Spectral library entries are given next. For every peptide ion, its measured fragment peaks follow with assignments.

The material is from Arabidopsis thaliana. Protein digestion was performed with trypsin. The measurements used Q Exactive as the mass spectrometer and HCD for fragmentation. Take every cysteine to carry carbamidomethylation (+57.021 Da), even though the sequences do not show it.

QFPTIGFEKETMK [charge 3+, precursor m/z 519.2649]
110.072	9	?
120.081	49	immonium F
129.102	45	y1-H2O
130.087	10	y1-NH3
136.076	20	?
147.113	16	y1
149.045	7	?
155.071	7	?
159.092	7	?
160.043	13	?
167.056	22	?
171.113	15	?
175.120	12	?
176.021	14	?
178.053	52	?
181.097	7	y3-H2O^2
186.092	7	?
187.144	17	?
194.031	7	?
199.109	14	?
199.181	9	?
203.120	6	?
210.025	66	?
223.065	5	?
230.129	21	?
231.113	39	?
239.096	9	?
240.135	7	?
245.114	8	?
248.139	20	a2
258.124	13	b2-H2O
260.043	8	?
262.141	8	?
267.121	5	?
267.157	6	?
281.052	8	?
299.062	100	?
308.063	10	?
320.161	8	?
344.977	19	?
359.028	15	?
363.194	6	?
379.202	6	y3
415.037	17	?
427.556	6	y11^3
427.892	8	y11^3+i
456.225	9	b4-H2O
485.238	8	y8^2
490.236	8	y4-H2O
494.273	22	?
508.246	6	y4
541.780	6	y9^2
542.291	5	?
592.307	12	y10^2
593.341	10	?
607.224	5	?
636.336	9	y5
639.425	7	?
640.836	10	y11^2
765.383	13	y6
969.474	28	y8
1082.550	9	y9
1083.567	5	?
1183.620	6	y10
Match confidence: firm